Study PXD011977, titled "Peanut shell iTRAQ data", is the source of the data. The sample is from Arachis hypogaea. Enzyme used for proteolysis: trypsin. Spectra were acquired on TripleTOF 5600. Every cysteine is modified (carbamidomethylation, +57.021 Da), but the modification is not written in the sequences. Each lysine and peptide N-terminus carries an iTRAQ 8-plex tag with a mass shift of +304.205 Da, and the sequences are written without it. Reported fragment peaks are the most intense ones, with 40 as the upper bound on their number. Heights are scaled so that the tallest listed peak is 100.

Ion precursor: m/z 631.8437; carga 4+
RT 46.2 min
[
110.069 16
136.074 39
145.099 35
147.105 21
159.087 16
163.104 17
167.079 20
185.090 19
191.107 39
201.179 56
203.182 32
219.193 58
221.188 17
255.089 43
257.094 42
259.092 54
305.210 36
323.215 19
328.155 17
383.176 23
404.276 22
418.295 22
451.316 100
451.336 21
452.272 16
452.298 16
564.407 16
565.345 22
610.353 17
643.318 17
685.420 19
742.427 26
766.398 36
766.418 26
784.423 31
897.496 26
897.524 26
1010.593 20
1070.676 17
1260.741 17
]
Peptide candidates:
* FGTSSLLPSASALDMGSFK (prob. 90%)
PTMs: only the fixed ones | Chemical formula: C99[13C]14H182N26[15N]2O34S | Calculated monoisotopic mass: 2523.3504 Da | Precursor error: -1.9 ppm | Explained intensity: 29% | Backbone bonds with an ion: 8 of 18 | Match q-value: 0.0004
Peaks accounted for: 305.210: intact tag; 451.316: y1; 452.272: b1; 610.353: b3; 685.420: y3; 742.427: y4; 766.398: b5-H2O; 784.423: b5; 897.496: b6; 1010.593: b7